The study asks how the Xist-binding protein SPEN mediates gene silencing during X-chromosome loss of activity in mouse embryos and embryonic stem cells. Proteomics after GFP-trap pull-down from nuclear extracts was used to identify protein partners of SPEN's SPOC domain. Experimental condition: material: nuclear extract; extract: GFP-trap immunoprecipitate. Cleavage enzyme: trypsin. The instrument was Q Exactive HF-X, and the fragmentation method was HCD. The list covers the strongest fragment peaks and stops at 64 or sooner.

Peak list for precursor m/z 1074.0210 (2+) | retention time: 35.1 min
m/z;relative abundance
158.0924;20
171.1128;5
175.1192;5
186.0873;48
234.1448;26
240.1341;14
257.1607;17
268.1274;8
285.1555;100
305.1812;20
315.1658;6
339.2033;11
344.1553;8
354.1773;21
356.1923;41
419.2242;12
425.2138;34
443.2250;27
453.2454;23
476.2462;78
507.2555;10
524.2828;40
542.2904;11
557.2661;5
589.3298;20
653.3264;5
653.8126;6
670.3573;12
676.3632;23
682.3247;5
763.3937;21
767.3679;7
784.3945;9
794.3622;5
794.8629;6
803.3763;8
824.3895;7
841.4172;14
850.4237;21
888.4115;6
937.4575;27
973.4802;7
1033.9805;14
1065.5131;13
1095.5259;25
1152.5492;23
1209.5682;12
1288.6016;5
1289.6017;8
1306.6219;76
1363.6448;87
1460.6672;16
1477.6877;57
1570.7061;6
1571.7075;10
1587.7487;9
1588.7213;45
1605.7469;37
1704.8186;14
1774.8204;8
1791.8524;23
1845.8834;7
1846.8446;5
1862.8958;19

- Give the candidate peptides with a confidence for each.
  NAVASVQNGPGGGTSSSSIGNASK, very high

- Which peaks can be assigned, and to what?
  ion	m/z
a2	158.09
int(AV)	171.11
b2	186.09
y2	234.14
a3	257.16
b3-NH3	268.13
b3	285.16
y3	305.18
int(SVQ)	315.17
b4	356.19
y4	419.22
b5-H2O	425.21
b5	443.23
y5	476.25
b6-H2O	524.28
b6	542.29
y6	589.33
b7-NH3	653.33
y15(2+)	653.81
b7	670.36
y7	676.36
y16(2+)	682.32
y8	763.39
b8-NH3	767.37
b8	784.39
y18-NH3(2+)	794.86
y18(2+)	803.38
b9-NH3	824.39
b9	841.42
y9	850.42
y10	937.46
prec-NH3(2+)	1065.51
y12	1095.53
y13	1152.55
y14	1209.57
y15-H2O	1288.60
y15-NH3	1289.60
y15	1306.62
y16	1363.64
y17-NH3	1460.67
y17	1477.69
y18-H2O	1587.75
y18-NH3	1588.72
y18	1605.75
y19	1704.82
y20-NH3	1774.82
y20	1791.85
y21	1862.90